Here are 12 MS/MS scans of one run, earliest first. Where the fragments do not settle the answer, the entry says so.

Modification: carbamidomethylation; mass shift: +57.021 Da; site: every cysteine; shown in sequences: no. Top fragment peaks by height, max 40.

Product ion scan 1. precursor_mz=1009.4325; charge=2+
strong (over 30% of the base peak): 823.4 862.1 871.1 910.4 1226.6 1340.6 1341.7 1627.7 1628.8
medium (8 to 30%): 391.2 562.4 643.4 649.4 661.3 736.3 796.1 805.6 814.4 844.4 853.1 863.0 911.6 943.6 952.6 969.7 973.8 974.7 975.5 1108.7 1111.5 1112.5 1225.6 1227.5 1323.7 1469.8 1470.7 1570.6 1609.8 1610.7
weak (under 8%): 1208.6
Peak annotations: 562.4 [y5]; 649.4 [y6]; 736.3 [y7]; 823.4 [y8]; 910.4 [y9]; 1111.5 [y11]; 1225.6 [y12]; 1340.6 [y13]; 1469.8 [y14]; 1570.6 [y15]; 1627.7 [y16]; 814.4 [y16²⁺]; 871.1 [y17²⁺]; 952.6 [y18²⁺]; 391.2 [b3]; 1208.6 [y12-NH3]; 1610.7 [y16-NH3]; 862.1 [y17-H2O²⁺]; 943.6 [y18-H2O²⁺]; 661.3 [b6-NH3]; 1112.5 [y11 13C]; 1341.7 [y13 13C]; 1470.7 [y14 13C]; 1628.8 [y16 13C]
Plausible peptides:
* NYLGTEN[Deamidated]NNSSSSSGTEQK, 0.60
* NYLGTENN[Deamidated]NSSSSSGTEQK, 0.25
* NYLGTENNN[Deamidated]SSSSSGTEQK, 0.10
Positional isomers that this scan does not fully resolve.

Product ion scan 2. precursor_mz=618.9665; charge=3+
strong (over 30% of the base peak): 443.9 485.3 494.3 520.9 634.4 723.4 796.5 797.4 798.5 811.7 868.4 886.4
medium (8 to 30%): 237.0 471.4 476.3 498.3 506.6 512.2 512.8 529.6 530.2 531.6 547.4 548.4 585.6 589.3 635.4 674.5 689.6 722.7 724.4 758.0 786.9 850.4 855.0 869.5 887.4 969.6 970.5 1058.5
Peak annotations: 547.4 [y5]; 634.4 [y6]; 797.4 [y7]; 868.4 [y8]; 969.6 [y9]; 485.3 [y9²⁺]; 723.4 [b6]; 886.4 [b7]; 443.9 [b7²⁺]; 494.3 [b8²⁺]; 1058.5 [b9]; 530.2 [b9²⁺]; 811.7 [b14²⁺]; 855.0 [b15²⁺]; 476.3 [y9-H2O²⁺]; 520.9 [b9-H2O²⁺]; 724.4 [b6 13C]; 798.5 [y7 13C]; 869.5 [y8 13C]; 887.4 [b7 13C]; 970.5 [y9 13C]
Plausible peptides:
* HQ[Deamidated]LDNNYTAYSSILSK, 0.30
* HQLDN[Deamidated]NYTAYSSILSK, 0.30
* HQLDNN[Deamidated]YTAYSSILSK, 0.30
Positional isomers that this scan does not fully resolve.

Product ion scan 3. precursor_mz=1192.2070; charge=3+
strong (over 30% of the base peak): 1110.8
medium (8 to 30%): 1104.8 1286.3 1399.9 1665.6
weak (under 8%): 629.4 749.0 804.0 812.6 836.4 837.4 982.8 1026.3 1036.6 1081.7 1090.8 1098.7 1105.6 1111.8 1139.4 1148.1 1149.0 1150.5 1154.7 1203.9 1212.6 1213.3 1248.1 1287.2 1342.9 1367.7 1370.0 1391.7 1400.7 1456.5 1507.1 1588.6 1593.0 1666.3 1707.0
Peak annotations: 836.4 [y7]; 812.6 [y14²⁺]; 982.8 [y17²⁺]; 1026.3 [y18²⁺]; 1090.8 [y19²⁺]; 1286.3 [y22²⁺]; 1399.9 [y24²⁺]; 1456.5 [y25²⁺]; 1507.1 [y26²⁺]; 1588.6 [y27²⁺]; 1665.6 [y29²⁺]; 1110.8 [y29³⁺]; 1154.7 [y30³⁺]; 1150.5 [b10]; 1104.8 [b19²⁺]; 837.4 [y7 13C]
Plausible peptides:
* LMPGYTINLFEDESPQ[Deamidated]DQKDSETVSENTEEK, 0.35
* LMPGYTINLFEDESPQDQ[Deamidated]KDSETVSENTEEK, 0.30
* LMPGYTIN[Deamidated]LFEDESPQDQKDSETVSENTEEK, 0.20
* LMPGYTINLFEDESPQDQKDSETVSENTEEK selected as M+1, 0.05

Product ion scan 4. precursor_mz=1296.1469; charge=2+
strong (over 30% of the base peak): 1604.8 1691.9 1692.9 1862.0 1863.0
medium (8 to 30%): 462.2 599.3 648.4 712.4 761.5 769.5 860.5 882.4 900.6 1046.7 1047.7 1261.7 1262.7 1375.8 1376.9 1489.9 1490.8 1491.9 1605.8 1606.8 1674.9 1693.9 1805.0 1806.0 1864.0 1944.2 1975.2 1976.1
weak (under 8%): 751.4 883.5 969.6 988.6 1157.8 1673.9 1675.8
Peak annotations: 462.2 [y4]; 648.4 [y5]; 761.5 [y6]; 860.5 [y7]; 1046.7 [y9]; 1261.7 [y11]; 1375.8 [y12]; 1490.8 [y13]; 1604.8 [y14]; 1691.9 [y15]; 1805.0 [y16]; 1862.0 [y17]; 1975.2 [y18]; 900.6 [b9]; 1157.8 [y10-NH3]; 1673.9 [y15-H2O]; 1674.9 [y15-NH3]; 599.3 [b6-H2O]; 712.4 [b7-H2O]; 769.5 [b8-H2O]; 882.4 [b9-H2O]; 969.6 [b10-H2O]; 1047.7 [y9 13C]; 1262.7 [y11 13C]; 1491.9 [y13 13C]; 1605.8 [y14 13C]; 1675.8 [y15-NH3 13C]; 1692.9 [y15 13C]; 1806.0 [y16 13C]; 1863.0 [y17 13C]; 1976.1 [y18 13C]
Plausible peptides:
* TEGETVLGISNN[Deamidated]NSQGEVLWTTIK, 0.40
* TEGETVLGISN[Deamidated]NNSQGEVLWTTIK, 0.35
* TEGETVLGISNNN[Deamidated]SQGEVLWTTIK, 0.20
Positional isomers that this scan does not fully resolve.

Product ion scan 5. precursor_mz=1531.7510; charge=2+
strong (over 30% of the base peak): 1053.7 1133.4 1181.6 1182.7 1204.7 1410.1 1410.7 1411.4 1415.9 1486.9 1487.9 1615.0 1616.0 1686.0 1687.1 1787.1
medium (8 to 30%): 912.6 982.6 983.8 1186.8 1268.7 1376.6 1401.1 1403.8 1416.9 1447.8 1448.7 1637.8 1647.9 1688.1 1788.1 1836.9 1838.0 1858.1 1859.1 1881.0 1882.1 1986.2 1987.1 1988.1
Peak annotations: 1204.7 [y11]; 1376.6 [y13]; 1447.8 [y14]; 1647.9 [y16]; 1882.1 [y18]; 1411.4 [y27²⁺]; 982.6 [b9]; 1053.7 [b10]; 1181.6 [b11]; 1268.7 [b12]; 1415.9 [b13]; 1486.9 [b14]; 1859.1 [b18]; 1416.9 [b13 13C]; 1448.7 [y14 13C]; 1487.9 [b14 13C]
Plausible peptides:
* LKLDQIEAAAQSFAQ[Deamidated]ATAQQANTSESDPK, 0.60
* LKLDQIEAAAQSFAQATAQQANTSESDPK selected as M+1, 0.10
A deamidated peptide is hard to tell from a heavier isotope of the unmodified one.

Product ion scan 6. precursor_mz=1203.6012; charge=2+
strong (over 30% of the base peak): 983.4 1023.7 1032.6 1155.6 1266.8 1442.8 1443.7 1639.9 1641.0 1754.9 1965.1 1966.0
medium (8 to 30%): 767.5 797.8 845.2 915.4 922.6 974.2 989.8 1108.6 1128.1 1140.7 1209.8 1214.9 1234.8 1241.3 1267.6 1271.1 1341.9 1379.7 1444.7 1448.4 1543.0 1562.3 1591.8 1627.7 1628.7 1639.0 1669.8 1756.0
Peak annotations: 922.6 [y8]; 1023.7 [y9]; 1209.8 [y10]; 1266.8 [y11]; 1379.7 [y12]; 1543.0 [y13]; 1639.9 [y14]; 1754.9 [y15]; 1965.1 [y17]; 983.4 [y17²⁺]; 1032.6 [y18²⁺]; 767.5 [b8]; 1140.7 [b11]; 974.2 [y17-H2O²⁺]; 1267.6 [y11 13C]; 1641.0 [y14 13C]; 1756.0 [y15 13C]; 1966.0 [y17 13C]
Plausible peptides:
* EGGVVPLDPYLGWTSANN[Deamidated]FLQK, 0.40
* EGGVVPLDPYLGWTSAN[Deamidated]NFLQK, 0.35
* EGGVVPLDPYLGWTSANNFLQ[Deamidated]K, 0.10
Positional isomers that this scan does not fully resolve.

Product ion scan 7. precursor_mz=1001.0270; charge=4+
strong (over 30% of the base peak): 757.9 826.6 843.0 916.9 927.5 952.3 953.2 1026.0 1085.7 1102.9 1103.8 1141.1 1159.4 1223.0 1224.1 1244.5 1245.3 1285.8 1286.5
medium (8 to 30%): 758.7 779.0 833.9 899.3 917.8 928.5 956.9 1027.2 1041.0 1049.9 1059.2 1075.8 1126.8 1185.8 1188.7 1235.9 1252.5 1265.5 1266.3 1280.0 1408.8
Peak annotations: 826.6 [y7]; 927.5 [y8]; 1188.7 [y10]; 779.0 [y14²⁺]; 952.3 [y17²⁺]; 1102.9 [y20²⁺]; 1159.4 [y21²⁺]; 1244.5 [y23²⁺]; 1185.8 [b11]; 899.3 [b17²⁺]; 956.9 [b18²⁺]; 1049.9 [b20²⁺]; 1223.0 [b23²⁺]; 1059.2 [b30³⁺]; 1252.5 [b35³⁺]; 928.5 [y8 13C]
Plausible peptides:
* YRGVNPTQGVISQLGLIDSVAFKPSIANFTSDYQSVK selected as M+1, 0.30
* YRGVN[Deamidated]PTQGVISQLGLIDSVAFKPSIANFTSDYQSVK, 0.25
* YRGVNPTQGVISQ[Deamidated]LGLIDSVAFKPSIANFTSDYQSVK, 0.15
* YRGVNPTQ[Deamidated]GVISQLGLIDSVAFKPSIANFTSDYQSVK, 0.10

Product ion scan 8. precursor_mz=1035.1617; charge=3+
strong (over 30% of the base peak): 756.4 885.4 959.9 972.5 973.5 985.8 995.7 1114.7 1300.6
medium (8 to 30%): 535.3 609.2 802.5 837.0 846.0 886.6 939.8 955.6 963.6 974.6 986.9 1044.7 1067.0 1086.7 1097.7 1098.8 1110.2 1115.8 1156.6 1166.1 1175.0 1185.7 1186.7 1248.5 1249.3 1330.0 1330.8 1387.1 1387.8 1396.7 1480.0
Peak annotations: 756.4 [y6]; 885.4 [y7]; 972.5 [y8]; 1114.7 [y10]; 1185.7 [y11]; 1300.6 [y12]; 535.3 [b5]; 846.0 [b17²⁺]; 959.9 [b19²⁺]; 995.7 [b20²⁺]; 1067.0 [b22²⁺]; 1110.2 [b23²⁺]; 1175.0 [b24²⁺]; 1330.0 [b26²⁺]; 1387.1 [b27²⁺]; 955.6 [y8-NH3]; 1396.7 [y13-NH3]; 837.0 [b17-H2O²⁺]; 886.6 [y7 13C]; 973.5 [y8 13C]; 1115.8 [y10 13C]
Plausible peptides:
* ESGFNPGFKGEN[Deamidated]AVAIAIDAAASEFYNGQK, 0.50
* ESGFN[Deamidated]PGFKGENAVAIAIDAAASEFYNGQK, 0.25
Positional isomers that this scan does not fully resolve.

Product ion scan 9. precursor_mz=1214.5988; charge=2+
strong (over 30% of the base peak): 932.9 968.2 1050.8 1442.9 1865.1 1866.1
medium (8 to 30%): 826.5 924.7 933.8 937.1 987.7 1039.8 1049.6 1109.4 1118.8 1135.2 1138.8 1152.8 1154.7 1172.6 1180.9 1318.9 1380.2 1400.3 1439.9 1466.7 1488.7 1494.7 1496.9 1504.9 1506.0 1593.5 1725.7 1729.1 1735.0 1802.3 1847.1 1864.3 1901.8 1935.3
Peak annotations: no ion series assigned
Plausible peptides: no peptide assigned

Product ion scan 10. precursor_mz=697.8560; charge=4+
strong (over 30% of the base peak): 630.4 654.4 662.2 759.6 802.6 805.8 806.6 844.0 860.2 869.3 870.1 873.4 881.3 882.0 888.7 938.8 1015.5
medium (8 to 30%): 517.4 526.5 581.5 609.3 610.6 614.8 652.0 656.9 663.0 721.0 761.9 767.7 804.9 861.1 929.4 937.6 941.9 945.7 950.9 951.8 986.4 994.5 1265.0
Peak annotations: 630.4 [y5]; 759.6 [y6]; 888.7 [y7]; 526.5 [y8²⁺]; 767.7 [y12²⁺]; 873.4 [y14²⁺]; 994.5 [y16²⁺]; 654.4 [b6]; 761.9 [b13²⁺]; 804.9 [b14²⁺]; 950.9 [b16²⁺]; 1015.5 [b17²⁺]
Plausible peptides:
* TPEINVFLELVHQ[Deamidated]SEYEEQEIIK, 0.65
* TPEIN[Deamidated]VFLELVHQSEYEEQEIIK, 0.10
Positional isomers that this scan does not fully resolve.

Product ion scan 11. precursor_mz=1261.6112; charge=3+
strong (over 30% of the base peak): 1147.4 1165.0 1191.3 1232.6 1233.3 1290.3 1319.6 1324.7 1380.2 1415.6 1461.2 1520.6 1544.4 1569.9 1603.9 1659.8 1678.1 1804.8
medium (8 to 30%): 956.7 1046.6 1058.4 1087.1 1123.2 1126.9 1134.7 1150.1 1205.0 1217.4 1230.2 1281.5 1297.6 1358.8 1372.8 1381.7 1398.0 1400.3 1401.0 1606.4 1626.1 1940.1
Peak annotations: 1046.6 [y18²⁺]; 1232.6 [y22²⁺]; 1324.7 [y24²⁺]; 1520.6 [y27²⁺]; 1569.9 [y28²⁺]; 1678.1 [y30²⁺]; 1134.7 [b10]; 1358.8 [b13-NH3]
Plausible peptides:
* NSLLSEVN[Deamidated]YLALGDSLTAGFNEETYRDFQGTLDK selected as M+1, 0.25
* NSLLSEVNYLALGDSLTAGFN[Deamidated]EETYRDFQGTLDK selected as M+1, 0.20
* NSLLSEVN[Deamidated]YLALGDSLTAGFN[Deamidated]EETYRDFQGTLDK, 0.05
A deamidated peptide is hard to tell from a heavier isotope of the unmodified one.

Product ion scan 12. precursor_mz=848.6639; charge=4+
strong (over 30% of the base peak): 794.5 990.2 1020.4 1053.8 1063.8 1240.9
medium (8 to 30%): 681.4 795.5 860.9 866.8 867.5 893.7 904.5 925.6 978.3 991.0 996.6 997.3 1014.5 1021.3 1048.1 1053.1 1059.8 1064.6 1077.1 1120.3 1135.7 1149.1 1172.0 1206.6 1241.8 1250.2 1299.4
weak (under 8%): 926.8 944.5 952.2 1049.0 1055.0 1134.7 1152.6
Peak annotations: 681.4 [y6]; 794.5 [y7]; 1152.6 [y11]; 952.2 [b8]; 990.2 [b16²⁺]; 1063.8 [b17²⁺]; 1149.1 [b19²⁺]; 1206.6 [b20²⁺]; 1250.2 [b21²⁺]; 1053.8 [b27³⁺]; 1134.7 [y11-H2O]; 893.7 [y16²⁺ or y8]; 795.5 [y7 13C]
Plausible peptides:
* SYNFIN[Deamidated]PDKPHYEMLEFLGDSVINYAVSK, 0.35
* SYN[Deamidated]FINPDKPHYEMLEFLGDSVINYAVSK, 0.35
* SYNFINPDKPHYEMLEFLGDSVINYAVSK selected as M+1, 0.15

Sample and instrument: Organisms in this study: Mesomycoplasma hyopneumoniae 232 and Mycoplasma feriruminatoris. Washed cell pellets lysed in urea or SDS (FASP) buffer, reduced, alkylated, digested with Lys-C then trypsin, C18 desalted; nanoLC C18 120 min gradient on LTQ-Orbitrap Velos Pro, positive DDA top-20 CID. Recorded for this sample: strain: 232; material: cells; medium: Hayflick medium without glucose with 0.5% sodium pyruvate; time: 48 h growth. Digestion was done with trypsin. Spectra were recorded on LTQ Orbitrap Velos using CID fragmentation. Low-resolution MS/MS; allow 0.5 m/z on fragment masses.